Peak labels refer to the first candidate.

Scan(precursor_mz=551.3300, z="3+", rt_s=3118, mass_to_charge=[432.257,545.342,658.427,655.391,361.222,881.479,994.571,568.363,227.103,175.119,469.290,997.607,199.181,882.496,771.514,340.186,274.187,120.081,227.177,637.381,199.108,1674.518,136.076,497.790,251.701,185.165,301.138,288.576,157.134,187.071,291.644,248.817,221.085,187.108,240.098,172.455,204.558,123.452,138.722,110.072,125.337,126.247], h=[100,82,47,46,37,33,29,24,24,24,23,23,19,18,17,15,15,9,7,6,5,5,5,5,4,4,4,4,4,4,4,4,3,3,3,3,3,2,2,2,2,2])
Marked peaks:
175.12	y1
187.11	int(VS)
199.11	int(PE-CO)
199.18	int(LL-CO)
227.10	int(PE)
227.18	int(LL)
274.19	y2
340.19	int(PEL)
361.22	y3
432.26	y4
469.29	b4
497.79	b9(2+)
545.34	y5
568.36	b5
637.38	b6-H2O
655.39	b6
658.43	y6
771.51	y7
881.48	b8
994.57	b9
997.61	y9
Sequences that fit:
- RLAQVSPELLLASVR 90%
Modified residues: none
Elemental formula: C73H130N22O21
Precursor error: -6.0 ppm
Measured neutral mass: 1650.968 Da
Order taken from the database: R1-Q4, P7-E8

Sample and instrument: The sample material stems from Homo sapiens. How were the ions fragmented? By HCD.